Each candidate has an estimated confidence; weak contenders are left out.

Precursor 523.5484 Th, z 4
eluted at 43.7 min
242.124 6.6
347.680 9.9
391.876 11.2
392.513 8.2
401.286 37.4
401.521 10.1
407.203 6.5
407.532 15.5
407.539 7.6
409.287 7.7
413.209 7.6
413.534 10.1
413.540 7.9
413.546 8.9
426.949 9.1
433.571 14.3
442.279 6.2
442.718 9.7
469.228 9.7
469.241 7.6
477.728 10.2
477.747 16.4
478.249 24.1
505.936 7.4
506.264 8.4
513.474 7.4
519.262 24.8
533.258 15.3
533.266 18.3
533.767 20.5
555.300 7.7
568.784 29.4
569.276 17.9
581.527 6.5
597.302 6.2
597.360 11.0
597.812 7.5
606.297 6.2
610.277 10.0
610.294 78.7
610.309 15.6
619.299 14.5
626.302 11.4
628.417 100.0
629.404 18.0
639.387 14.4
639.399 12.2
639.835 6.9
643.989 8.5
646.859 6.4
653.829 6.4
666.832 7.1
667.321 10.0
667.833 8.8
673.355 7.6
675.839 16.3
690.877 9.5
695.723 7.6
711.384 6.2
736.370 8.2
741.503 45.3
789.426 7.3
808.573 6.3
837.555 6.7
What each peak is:
* 401.286 = y_3 +LLR
* 628.417 = y_5 +NL
* 741.503 = y_6 +L
* 442.279 = b_4
* 347.680 = b_6(2+) +HD
* 469.228 = b_9(2+) +ADG
* 533.258 = b_10(2+) +Q
* 568.784 = b_11(2+) +A
* 619.299 = b_12(2+) +T
* 413.209 = b_12(3+)
* 675.839 = b_13(2+) +L
* 837.555 = y_7-NH3
* 597.360 = y_11-H2O(2+)
* 610.294 = b_12-H2O(2+)
* 666.832 = b_13-H2O(2+)
* 667.321 = b_13-NH3(2+)
* 413.540 = b_12(3+) 13C
* 413.546 = b_12(3+) 13C
Peptide: ATLRHDADGQATLLNLLLR
Chance of being right: 99%
Competing matches: none close
Mods: none
Formula: C90H155N29O28
Calculated mass: 2090.1596 Da
Protein match: 26S proteasome non-ATPase regulatory subunit 3 (Psmd3, P14685)
Taxon: Mus musculus
Observed mass: 2090.164 Da

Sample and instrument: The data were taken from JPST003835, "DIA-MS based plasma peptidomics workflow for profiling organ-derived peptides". Source organism: Mus musculus. The sample: material: liver; extract: endogenous peptide extract. These are peptides measured without any protease digest. Recorded on timsTOF HT.